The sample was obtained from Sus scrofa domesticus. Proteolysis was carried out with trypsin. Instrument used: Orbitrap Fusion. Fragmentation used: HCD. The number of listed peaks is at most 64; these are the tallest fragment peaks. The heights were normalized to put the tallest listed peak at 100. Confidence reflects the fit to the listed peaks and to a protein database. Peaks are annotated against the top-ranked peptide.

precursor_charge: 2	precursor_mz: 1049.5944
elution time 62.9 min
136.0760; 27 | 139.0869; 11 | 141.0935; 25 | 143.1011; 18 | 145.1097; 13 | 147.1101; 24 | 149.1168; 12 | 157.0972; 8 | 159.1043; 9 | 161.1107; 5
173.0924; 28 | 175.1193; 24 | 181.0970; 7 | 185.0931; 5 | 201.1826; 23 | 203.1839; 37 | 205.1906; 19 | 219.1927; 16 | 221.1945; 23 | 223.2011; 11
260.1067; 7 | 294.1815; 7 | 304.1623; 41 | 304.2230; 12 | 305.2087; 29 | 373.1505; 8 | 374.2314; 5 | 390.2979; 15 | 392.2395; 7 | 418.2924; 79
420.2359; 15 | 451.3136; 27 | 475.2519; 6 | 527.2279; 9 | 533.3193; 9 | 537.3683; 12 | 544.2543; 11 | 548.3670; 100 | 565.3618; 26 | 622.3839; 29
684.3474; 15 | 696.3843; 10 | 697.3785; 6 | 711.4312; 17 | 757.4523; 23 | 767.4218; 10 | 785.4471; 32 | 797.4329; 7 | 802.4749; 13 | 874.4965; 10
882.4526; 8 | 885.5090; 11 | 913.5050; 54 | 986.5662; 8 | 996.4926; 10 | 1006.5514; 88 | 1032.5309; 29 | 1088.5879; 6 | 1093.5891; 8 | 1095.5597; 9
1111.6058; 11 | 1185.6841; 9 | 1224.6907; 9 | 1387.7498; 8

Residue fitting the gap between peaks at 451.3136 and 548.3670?
Delta = 97.0534; match: proline (P) (residue mass 97.0528).

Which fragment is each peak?
y1: 451.3136
y2: 548.3670
y3: 711.4312
y4: 874.4965
y7: 1185.6841
y10^2+: 767.4218
b1: 418.2924
b2: 565.3618
b3: 622.3839
b4: 785.4471
b5: 913.5050
b7: 1111.6058
b8: 1224.6907
b9: 1387.7498
b7-H2O: 1093.5891
a1: 390.2979
a2: 537.3683
a4: 757.4523
a5: 885.5090
internal-PTIY: 475.2519
imm. Y: 136.0760
tag ion: 305.2087

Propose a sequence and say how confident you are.
[iTRAQ8plex]-LFGYQPTIYYPK[iTRAQ8plex]
Match confidence: confident, 99%
Alternatives: nothing close

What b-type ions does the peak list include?
b1, b2, b3, b4, b5, b7, b8 and b9.